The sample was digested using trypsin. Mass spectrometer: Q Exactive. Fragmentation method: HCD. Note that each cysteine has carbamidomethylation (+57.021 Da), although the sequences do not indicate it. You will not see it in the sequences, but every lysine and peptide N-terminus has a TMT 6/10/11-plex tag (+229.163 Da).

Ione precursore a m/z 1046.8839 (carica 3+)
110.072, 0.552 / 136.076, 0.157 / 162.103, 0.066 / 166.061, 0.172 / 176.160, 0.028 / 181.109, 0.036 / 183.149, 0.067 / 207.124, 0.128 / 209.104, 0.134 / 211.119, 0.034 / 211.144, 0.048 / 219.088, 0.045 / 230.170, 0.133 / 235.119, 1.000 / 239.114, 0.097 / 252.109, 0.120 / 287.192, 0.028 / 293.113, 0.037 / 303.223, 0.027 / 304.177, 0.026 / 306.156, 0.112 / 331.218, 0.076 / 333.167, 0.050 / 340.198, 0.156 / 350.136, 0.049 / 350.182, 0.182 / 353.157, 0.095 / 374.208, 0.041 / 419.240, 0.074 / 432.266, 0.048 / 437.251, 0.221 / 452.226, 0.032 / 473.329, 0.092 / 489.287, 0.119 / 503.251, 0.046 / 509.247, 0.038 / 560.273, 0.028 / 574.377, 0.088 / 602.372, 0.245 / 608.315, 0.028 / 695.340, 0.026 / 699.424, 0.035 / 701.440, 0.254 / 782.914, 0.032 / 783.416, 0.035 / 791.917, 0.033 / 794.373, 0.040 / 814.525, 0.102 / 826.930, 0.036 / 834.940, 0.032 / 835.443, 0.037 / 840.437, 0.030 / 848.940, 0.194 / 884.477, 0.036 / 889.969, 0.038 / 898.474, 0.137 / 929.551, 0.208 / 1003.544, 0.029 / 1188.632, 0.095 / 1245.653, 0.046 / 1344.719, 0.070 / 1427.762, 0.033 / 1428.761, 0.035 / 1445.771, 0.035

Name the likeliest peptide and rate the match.
TTGIVLDSGDGVTHNVPIYEGYALPHAI (confident)

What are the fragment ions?
* 110.072 = Imm-H
* 136.076 = Imm-Y
* 181.109 = int. HA-CO
* 183.149 = int. PI-CO
* 207.124 = int. PH-CO
* 209.104 = int. HA
* 211.119 = int. TH-CO
* 211.144 = int. PI
* 230.170 = whole tag
* 235.119 = int. PH
* 239.114 = int. TH
* 252.109 = int. HN
* 293.113 = int. YE
* 303.223 = a1
* 306.156 = int. PHA
* 331.218 = b1
* 340.198 = y3
* 350.136 = int. YEG
* 353.157 = int. THN
* 374.208 = int. PIY
* 419.240 = y4-H2O
* 432.266 = b2
* 437.251 = y4
* 452.226 = int. VTHN
* 489.287 = b3
* 503.251 = int. PIYE
* 560.273 = int. PIYEG
* 574.377 = a4
* 602.372 = b4
* 701.440 = b5
* 782.914 = b14-H2O^2
* 783.416 = b14-H2O^2+i
* 791.917 = b14^2
* 814.525 = b6
* 848.940 = b15^2
* 898.474 = b16^2
* 929.551 = b7
* 1003.544 = b18^2
* 1188.632 = b10
* 1245.653 = b11
* 1344.719 = b12
* 1427.762 = b13-H2O
* 1428.761 = b13-H2O+i
* 1445.771 = b13

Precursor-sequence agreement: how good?
Theoretical m/z = 1046.8818, thus error = +2.0 ppm.